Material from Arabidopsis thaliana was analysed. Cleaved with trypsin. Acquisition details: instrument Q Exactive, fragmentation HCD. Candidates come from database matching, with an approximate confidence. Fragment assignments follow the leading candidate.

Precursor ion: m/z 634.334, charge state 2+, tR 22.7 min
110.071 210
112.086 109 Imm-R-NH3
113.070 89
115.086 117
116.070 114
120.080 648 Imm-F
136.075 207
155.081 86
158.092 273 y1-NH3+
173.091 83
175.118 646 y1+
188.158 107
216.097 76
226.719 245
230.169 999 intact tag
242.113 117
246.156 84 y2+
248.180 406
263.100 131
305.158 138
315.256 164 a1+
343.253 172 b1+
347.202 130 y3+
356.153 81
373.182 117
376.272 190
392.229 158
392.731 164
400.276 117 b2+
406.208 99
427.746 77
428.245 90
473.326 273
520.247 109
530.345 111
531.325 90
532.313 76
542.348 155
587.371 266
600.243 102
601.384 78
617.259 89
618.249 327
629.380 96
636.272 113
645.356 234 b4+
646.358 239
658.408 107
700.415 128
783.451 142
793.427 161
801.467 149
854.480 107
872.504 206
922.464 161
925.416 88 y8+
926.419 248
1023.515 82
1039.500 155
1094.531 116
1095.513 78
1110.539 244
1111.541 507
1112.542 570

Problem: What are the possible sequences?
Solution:
- (+229.16)-LGMNFETAR, near certain

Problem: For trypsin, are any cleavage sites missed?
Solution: None present.

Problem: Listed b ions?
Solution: b1, b2 and b4.

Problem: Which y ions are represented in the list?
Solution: y1, y2, y3 and y8.